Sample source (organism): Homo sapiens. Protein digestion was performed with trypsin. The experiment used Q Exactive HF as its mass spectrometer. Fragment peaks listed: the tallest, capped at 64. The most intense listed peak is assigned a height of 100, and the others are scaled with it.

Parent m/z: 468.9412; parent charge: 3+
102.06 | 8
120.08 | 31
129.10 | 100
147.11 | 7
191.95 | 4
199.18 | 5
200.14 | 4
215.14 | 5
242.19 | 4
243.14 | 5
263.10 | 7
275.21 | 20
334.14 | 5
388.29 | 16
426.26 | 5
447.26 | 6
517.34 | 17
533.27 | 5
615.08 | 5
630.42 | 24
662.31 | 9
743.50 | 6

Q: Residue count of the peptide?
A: It contains 12 residues.

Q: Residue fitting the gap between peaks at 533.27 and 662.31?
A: Here the gap is 129.04, a match for glutamate (E) with its residue mass of 129.04.

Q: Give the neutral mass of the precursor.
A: Subtract 1.00728 from the m/z and multiply the result by 3: 1403.802 Da.

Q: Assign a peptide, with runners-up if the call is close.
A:
1. AKFDAELLEIKK (99%)

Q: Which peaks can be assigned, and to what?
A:
129.10: y1-H2O
120.08: F immonium
630.42: y5
275.21: y2
517.34: y4
388.29: y3
662.31: b6
102.06: E immonium
147.11: y1
263.10: internal FD
743.50: y6
533.27: b5
215.14: internal EL-CO
243.14: internal EL
334.14: internal FDA
242.19: internal IK
200.14: b2

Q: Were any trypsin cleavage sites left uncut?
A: 2; cleavage was missed after K2 and K11.

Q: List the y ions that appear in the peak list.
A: y1, y2, y3, y4, y5 and y6.

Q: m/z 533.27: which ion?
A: What appears at m/z 533.27 is b5, namely the first 5 residues (AKFDA), charge 1+.